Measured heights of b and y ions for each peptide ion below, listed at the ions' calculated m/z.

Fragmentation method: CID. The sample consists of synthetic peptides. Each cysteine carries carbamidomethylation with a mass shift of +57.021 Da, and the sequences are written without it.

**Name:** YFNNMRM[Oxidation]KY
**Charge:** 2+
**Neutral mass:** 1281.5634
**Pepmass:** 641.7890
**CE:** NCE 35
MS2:
182.081 (1) <y_1>
307.160 (1) <y_4^2+>
310.176 (8) <y_2>
311.139 (19) <b_2>
413.687 (2) <b_6^2+>
425.182 (7) <b_3>
429.702 (2) <y_6^2+>
457.212 (4) <y_3>
486.723 (44) <y_7^2+>
487.205 (44) <b_7^2+>
539.225 (8) <b_4>
551.252 (100) <b_8^2+>
560.257 (63) <y_8^2+>
613.313 (18) <y_4>
670.265 (4) <b_5>
744.353 (9) <y_5>
826.366 (10) <b_6>
858.396 (16) <y_6>
972.439 (30) <y_7>
973.402 (30) <b_7>
1101.497 (2) <b_8>
1119.507 (1) <y_8>

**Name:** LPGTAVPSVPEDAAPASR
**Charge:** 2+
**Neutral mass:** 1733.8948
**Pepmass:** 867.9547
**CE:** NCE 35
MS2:
262.151 (1) <y_2>
268.166 (1) <b_3>
333.188 (1) <y_3>
369.213 (1) <b_4>
430.241 (3) <y_4>
440.250 (2) <b_5>
457.222 (1) <y_9^2+>
501.278 (1) <y_5>
506.757 (1) <y_10^2+>
539.319 (15) <b_6>
550.273 (1) <y_11^2+>
572.315 (7) <y_6>
598.799 (2) <y_12^2+>
636.372 (1) <b_7>
648.333 (1) <y_13^2+>
683.852 (1) <y_14^2+>
687.342 (2) <y_7>
723.404 (1) <b_8>
734.376 (1) <y_15^2+>
762.886 (1) <y_16^2+>
811.413 (4) <y_17^2+>
816.385 (1) <y_8>
822.472 (9) <b_9>
913.437 (35) <y_9>
919.525 (1) <b_10>
1012.506 (2) <y_10>
1048.567 (1) <b_11>
1099.538 (3) <y_11>
1163.594 (3) <b_12>
1196.591 (100) <y_12>
1234.631 (1) <b_13>
1295.659 (8) <y_13>
1305.668 (2) <b_14>
1366.696 (3) <y_14>
1402.721 (1) <b_15>
1467.744 (1) <y_15>
1473.758 (1) <b_16>
1524.765 (1) <y_16>
1560.790 (1) <b_17>
1621.818 (1) <y_17>

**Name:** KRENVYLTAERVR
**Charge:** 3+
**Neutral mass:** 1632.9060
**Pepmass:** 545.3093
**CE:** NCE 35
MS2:
175.119 (44) <y_1>
215.648 (40) <y_3^2+>
274.187 (15) <y_2>
280.169 (5) <y_4^2+>
285.203 (11) <b_2>
314.182 (11) <b_5^2+>
315.688 (16) <y_5^2+>
366.212 (19) <y_6^2+>
395.714 (26) <b_6^2+>
414.246 (19) <b_3>
422.754 (30) <y_7^2+>
430.288 (20) <y_3>
452.256 (18) <b_7^2+>
502.780 (79) <b_8^2+>
504.285 (29) <y_8^2+>
528.289 (100) <b_4>
538.298 (11) <b_9^2+>
553.819 (12) <y_9^2+>
559.331 (20) <y_4>
610.841 (30) <y_10^2+>
627.357 (27) <b_5>
630.368 (32) <y_5>
675.362 (100) <y_11^2+>
680.870 (96) <b_11^2+>
730.404 (70) <b_12^2+>
731.416 (64) <y_6>
753.413 (61) <y_12^2+>
790.421 (24) <b_6>
844.500 (15) <y_7>
903.505 (34) <b_7>
1004.552 (1) <b_8>
1007.563 (1) <y_8>
1075.589 (2) <b_9>
1204.632 (16) <b_10>
1220.675 (1) <y_10>

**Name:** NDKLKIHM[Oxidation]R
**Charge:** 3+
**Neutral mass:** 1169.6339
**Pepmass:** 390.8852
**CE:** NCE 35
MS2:
175.119 (4) <y_1>
179.590 (1) <b_3^2+>
230.077 (20) <b_2>
230.110 (20) <y_3^2+>
236.132 (1) <b_4^2+>
286.652 (20) <y_4^2+>
300.179 (1) <b_5^2+>
322.154 (8) <y_2>
350.700 (11) <y_5^2+>
356.721 (13) <b_6^2+>
358.172 (35) <b_3>
407.242 (39) <y_6^2+>
425.251 (5) <b_7^2+>
459.213 (17) <y_3>
471.256 (100) <b_4>
471.289 (100) <y_7^2+>
498.768 (4) <b_8^2+>
528.803 (57) <y_8^2+>
572.297 (9) <y_4>
599.351 (6) <b_5>
700.392 (1) <y_5>
712.435 (2) <b_6>
813.476 (1) <y_6>
849.494 (1) <b_7>

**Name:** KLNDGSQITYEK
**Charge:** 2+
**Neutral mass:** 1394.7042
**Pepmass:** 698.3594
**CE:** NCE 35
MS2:
242.186 (4) <b_2>
276.155 (8) <y_2>
308.158 (1) <b_6^2+>
356.229 (3) <b_3>
372.188 (1) <b_7^2+>
391.208 (1) <y_6^2+>
428.730 (1) <b_8^2+>
439.219 (19) <y_3>
463.235 (1) <y_8^2+>
471.256 (55) <b_4>
479.254 (3) <b_9^2+>
528.278 (2) <b_5>
540.266 (38) <y_4>
560.785 (1) <b_10^2+>
577.770 (1) <y_10^2+>
615.310 (5) <b_6>
625.307 (3) <b_11^2+>
634.312 (6) <y_11^2+>
653.350 (11) <y_5>
743.368 (6) <b_7>
781.409 (5) <y_6>
856.452 (21) <b_8>
868.441 (8) <y_7>
925.463 (100) <y_8>
957.500 (17) <b_9>
1040.490 (19) <y_9>
1120.563 (14) <b_10>
1154.532 (50) <y_10>
1249.606 (19) <b_11>
1267.616 (36) <y_11>

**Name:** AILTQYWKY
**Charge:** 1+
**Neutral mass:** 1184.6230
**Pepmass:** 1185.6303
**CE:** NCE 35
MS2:
399.260 (7) <b_4>
496.255 (23) <y_3>
527.319 (10) <b_5>
659.319 (41) <y_4>
690.382 (72) <b_6>
787.377 (20) <y_5>
876.461 (100) <b_7>
888.425 (41) <y_6>
1001.509 (39) <y_7>
1004.556 (31) <b_8>
1114.593 (2) <y_8>

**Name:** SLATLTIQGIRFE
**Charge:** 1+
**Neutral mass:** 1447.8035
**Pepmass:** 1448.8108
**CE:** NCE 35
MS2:
451.230 (4) <y_3>
486.292 (2) <b_5>
564.314 (3) <y_4>
587.340 (4) <b_6>
621.336 (15) <y_5>
700.424 (2) <b_7>
749.394 (8) <y_6>
828.483 (3) <b_8>
862.478 (17) <y_7>
885.504 (7) <b_9>
963.526 (16) <y_8>
998.588 (2) <b_10>
1076.610 (21) <y_9>
1154.689 (100) <b_11>
1177.658 (15) <y_10>
1248.695 (18) <y_11>
1301.758 (60) <b_12>
1361.779 (6) <y_12>

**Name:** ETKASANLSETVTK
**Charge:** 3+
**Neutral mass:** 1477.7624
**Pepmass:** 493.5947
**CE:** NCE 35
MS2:
147.113 (1) <y_1>
174.118 (1) <y_3^2+>
180.100 (1) <b_3^2+>
224.642 (1) <y_4^2+>
231.098 (1) <b_2>
248.160 (2) <y_2>
259.134 (1) <b_5^2+>
289.163 (1) <y_5^2+>
332.679 (8) <y_6^2+>
347.229 (1) <y_3>
351.674 (1) <b_7^2+>
359.193 (1) <b_3>
389.221 (7) <y_7^2+>
408.217 (3) <b_8^2+>
430.230 (1) <b_4>
446.243 (3) <y_8^2+>
448.277 (5) <y_4>
451.733 (2) <b_9^2+>
481.761 (100) <y_9^2+>
516.254 (1) <b_10^2+>
517.262 (1) <b_5>
525.277 (1) <y_10^2+>
560.796 (1) <y_11^2+>
566.778 (1) <b_11^2+>
577.319 (18) <y_5>
588.299 (1) <b_6>
616.312 (1) <b_12^2+>
624.843 (1) <y_12^2+>
664.351 (39) <y_6>
675.367 (1) <y_13^2+>
702.342 (2) <b_7>
777.435 (4) <y_7>
815.426 (1) <b_8>
891.478 (1) <y_8>
902.458 (1) <b_9>
962.515 (1) <y_9>
1031.500 (1) <b_10>
1120.584 (1) <y_11>